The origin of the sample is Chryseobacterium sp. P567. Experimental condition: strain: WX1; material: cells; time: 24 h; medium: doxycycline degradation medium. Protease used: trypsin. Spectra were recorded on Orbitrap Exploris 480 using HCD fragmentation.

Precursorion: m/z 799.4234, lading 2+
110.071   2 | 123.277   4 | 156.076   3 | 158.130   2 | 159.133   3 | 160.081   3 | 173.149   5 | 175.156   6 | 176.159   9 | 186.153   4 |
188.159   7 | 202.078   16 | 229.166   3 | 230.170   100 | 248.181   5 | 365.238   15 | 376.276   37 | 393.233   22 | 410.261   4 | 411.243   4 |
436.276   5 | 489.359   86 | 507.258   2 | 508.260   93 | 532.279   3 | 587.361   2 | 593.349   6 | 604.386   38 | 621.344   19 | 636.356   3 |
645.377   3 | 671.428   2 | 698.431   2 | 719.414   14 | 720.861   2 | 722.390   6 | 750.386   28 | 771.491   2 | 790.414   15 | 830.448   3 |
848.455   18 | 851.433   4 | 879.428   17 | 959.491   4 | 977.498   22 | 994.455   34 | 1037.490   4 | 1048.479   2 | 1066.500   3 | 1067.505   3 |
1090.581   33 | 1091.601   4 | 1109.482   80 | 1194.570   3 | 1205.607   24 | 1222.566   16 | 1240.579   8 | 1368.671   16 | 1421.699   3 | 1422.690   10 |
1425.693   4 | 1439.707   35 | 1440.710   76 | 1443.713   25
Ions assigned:
376.28: y1
489.36: y2
604.39: y3
719.41: y4
848.46: y5
977.50: y6
1090.58: y7
1205.61: y8
393.23: b1
508.26: b2
621.34: b3
750.39: b4
879.43: b5
994.46: b6
1109.48: b7
1222.57: b8
587.36: y3-NH3
830.45: y5-H2O
959.49: y6-H2O
365.24: a1
593.35: a3
722.39: a4
851.43: a5
1194.57: a8
790.41: precursor-H2O^2+
230.17: whole tag
Call: (+229.16)-YDIEEDDLK(+229.16)
Estimated confidence: 99%
Chemical formula: C65[13C]8H114N12[15N]2O25
Explained intensity: 71%
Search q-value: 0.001